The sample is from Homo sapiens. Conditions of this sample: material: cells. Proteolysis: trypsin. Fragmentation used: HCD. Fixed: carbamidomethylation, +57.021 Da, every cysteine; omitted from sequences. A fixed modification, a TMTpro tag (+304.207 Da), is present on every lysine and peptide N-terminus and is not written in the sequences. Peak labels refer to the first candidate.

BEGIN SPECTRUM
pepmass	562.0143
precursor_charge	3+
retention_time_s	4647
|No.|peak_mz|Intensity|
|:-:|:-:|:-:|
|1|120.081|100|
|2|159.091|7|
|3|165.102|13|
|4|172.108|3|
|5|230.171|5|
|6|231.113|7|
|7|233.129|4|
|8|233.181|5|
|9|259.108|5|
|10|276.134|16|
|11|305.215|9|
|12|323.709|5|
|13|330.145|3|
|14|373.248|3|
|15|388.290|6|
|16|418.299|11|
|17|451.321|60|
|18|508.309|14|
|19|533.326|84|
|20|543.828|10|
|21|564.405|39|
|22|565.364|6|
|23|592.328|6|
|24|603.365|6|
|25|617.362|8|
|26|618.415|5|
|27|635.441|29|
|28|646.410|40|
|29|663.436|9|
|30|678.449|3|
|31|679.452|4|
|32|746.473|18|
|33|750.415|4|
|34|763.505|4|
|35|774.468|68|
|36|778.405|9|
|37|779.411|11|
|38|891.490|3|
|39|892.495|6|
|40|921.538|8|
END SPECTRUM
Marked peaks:
y1: 451.321
y2: 564.405
y3: 635.441
y4: 763.505
b1: 418.299
b2: 533.326
b3: 646.410
b4: 774.468
b5: 921.538
y4-NH3: 746.473
a3: 618.415
internal QF: 276.134
imm F: 120.081
whole tag: 305.215
Proposed sequence: LDLQFQAIK, probability 99%
Modifications: only the fixed ones | Chemical formula: C66[13C]14H132N14[15N]4O20 | Calculated monoisotopic mass: 1683.0216 Da | Mass error: -0.3 ppm | Cleavages seen: 8 of 8 | Organism: Homo sapiens